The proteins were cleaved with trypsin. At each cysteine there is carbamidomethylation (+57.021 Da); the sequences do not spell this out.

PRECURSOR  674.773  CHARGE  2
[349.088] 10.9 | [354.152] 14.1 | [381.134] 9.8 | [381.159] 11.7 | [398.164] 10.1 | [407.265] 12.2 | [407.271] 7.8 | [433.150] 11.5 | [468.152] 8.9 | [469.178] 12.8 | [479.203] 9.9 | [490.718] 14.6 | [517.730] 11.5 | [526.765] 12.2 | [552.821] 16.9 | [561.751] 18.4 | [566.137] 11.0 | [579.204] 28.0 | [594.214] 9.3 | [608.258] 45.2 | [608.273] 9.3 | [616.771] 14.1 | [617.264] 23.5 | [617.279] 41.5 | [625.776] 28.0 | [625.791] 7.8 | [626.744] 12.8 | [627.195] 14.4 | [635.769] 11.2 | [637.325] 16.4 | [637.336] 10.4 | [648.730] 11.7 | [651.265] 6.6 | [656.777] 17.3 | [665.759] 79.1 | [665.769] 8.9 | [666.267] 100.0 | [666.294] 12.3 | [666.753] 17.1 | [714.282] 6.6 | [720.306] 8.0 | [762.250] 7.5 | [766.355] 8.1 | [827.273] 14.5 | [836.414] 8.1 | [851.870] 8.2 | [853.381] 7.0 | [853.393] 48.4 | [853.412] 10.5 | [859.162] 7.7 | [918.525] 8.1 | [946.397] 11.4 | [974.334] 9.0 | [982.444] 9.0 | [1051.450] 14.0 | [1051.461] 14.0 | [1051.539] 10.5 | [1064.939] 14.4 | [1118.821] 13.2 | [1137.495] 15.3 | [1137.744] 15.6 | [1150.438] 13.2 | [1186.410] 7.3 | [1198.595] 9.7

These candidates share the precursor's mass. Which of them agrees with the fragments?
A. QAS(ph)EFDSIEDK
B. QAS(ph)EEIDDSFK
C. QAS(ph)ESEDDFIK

C, sequence QAS(ph)ESEDDFIK.

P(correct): 99%
Peak identities:
ion	m/z
y3	407.265
y5	637.325
y6	766.355
y7	853.393
y8	982.444
y9-H3PO4	1051.461
y10-H3PO4++	561.751
b3-H2O	349.088
b4-H3PO4	398.164
parent-H3PO4++	625.776
parent-H2O++	665.759
parent-NH3++	666.267